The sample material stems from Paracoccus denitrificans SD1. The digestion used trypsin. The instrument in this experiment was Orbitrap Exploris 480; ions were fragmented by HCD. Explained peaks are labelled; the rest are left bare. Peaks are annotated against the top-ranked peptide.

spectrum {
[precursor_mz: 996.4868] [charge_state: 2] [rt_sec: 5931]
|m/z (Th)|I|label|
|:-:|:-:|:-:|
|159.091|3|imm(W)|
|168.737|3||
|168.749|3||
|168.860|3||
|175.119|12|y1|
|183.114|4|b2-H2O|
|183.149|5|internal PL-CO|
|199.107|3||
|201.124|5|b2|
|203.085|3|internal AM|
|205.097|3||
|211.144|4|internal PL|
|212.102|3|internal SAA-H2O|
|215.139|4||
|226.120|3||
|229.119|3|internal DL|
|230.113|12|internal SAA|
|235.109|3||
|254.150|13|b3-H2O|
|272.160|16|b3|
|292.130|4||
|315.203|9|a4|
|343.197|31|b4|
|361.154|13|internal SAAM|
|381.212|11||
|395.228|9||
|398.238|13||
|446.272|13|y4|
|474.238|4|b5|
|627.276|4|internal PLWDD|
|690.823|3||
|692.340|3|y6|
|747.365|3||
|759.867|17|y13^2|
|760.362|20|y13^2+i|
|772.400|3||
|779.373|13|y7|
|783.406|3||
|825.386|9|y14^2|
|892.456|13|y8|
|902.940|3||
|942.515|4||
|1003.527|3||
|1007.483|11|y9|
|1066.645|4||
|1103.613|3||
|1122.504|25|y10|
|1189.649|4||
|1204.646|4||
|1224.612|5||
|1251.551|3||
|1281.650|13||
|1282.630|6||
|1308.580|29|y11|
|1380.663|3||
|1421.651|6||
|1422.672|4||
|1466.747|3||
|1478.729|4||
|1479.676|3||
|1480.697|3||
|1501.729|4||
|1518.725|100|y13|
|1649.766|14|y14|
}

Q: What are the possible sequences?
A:
  LSAAMPLWDDLSMDATVR - 90%

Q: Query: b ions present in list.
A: b2, b3, b4 and b5.

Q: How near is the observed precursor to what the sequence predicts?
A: The calculated value is m/z 996.4819, and the resulting error is +4.9 ppm.

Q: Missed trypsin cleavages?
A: Missed sites: 0.

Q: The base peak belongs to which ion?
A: m/z 1518.725 is identified as y13, representing the last 13 residues (PLWDDLSMDATVR), charge 1+.